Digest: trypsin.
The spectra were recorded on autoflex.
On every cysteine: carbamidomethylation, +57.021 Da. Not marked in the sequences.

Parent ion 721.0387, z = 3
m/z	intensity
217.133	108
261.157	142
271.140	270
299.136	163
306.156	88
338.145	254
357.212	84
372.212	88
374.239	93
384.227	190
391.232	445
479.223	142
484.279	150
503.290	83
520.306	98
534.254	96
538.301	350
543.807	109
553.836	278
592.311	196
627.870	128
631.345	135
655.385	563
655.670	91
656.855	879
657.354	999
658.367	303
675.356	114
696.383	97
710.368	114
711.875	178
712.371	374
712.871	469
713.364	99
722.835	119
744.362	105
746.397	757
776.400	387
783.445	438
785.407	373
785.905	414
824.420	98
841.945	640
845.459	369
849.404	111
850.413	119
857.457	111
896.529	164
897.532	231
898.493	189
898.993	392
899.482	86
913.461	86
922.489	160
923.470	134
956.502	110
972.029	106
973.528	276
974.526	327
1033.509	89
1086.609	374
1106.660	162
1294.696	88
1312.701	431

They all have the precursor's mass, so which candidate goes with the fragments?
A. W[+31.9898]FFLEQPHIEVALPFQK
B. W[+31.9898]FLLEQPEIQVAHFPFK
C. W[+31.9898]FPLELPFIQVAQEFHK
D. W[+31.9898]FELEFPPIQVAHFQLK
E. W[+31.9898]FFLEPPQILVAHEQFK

Select B (W[+31.9898]FLLEQPEIQVAHFPFK).

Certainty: very likely
What each peak is: y3 = 391.232 | y4 = 538.301 | y5 = 675.356 | y6 = 746.397 | y7 = 845.459 | y8 = 973.528 | y9 = 1086.609 | y9^2+ = 543.807 | y11 = 1312.701 | y11^2+ = 656.855 | y13^2+ = 785.407 | y14^2+ = 841.945 | y15^2+ = 898.493 | y16^2+ = 972.029 | b3 = 479.223 | b4 = 592.311 | b6 = 849.404 | y8-17 = 956.502 | y11-18 = 1294.696 | y12-18^2+ = 711.875 | y12-17^2+ = 712.371 | y13-18^2+ = 776.400 | a2 = 338.145 | FL internal = 261.157 | LLEQ internal = 484.279 | y11^2+ isotope = 657.354 | y12-17^2+ isotope = 712.871 | y13^2+ isotope = 785.905 | b6 isotope = 850.413 | y15^2+ isotope = 898.993 | y8 isotope = 974.526